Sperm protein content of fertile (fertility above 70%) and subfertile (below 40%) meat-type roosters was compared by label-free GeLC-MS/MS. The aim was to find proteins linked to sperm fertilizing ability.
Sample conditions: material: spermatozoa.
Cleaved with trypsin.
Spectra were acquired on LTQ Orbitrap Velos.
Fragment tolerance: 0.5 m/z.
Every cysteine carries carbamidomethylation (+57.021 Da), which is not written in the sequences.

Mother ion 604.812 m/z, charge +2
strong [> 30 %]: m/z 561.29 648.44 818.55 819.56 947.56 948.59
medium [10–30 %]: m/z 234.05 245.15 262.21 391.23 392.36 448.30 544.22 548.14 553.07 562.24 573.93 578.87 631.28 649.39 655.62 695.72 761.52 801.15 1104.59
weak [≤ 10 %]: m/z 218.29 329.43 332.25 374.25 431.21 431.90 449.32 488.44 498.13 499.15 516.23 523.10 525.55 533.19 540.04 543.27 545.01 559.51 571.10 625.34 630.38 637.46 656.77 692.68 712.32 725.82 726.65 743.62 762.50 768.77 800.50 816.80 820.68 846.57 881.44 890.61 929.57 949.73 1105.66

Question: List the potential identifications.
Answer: NFEGLSLTEAK, near certain

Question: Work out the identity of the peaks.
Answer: y2 at 218.29, b2-NH3 at 245.15, b2 at 262.21, b3-NH3 at 374.25, b3 at 391.23, b3 iso1 at 392.36, b4-NH3 at 431.21, b4 or y4 at 448.30, b5-H2O at 543.27, b5-NH3 at 544.22, y10++ at 548.14, y5 or b5 at 561.29, y6 at 648.44, y6 iso1 at 649.39, y7 at 761.52, y7 iso1 at 762.50, y8-H2O at 800.50, y8 at 818.55, y8 iso1 at 819.56, y9-H2O at 929.57, y9 at 947.56, y9 iso1 at 948.59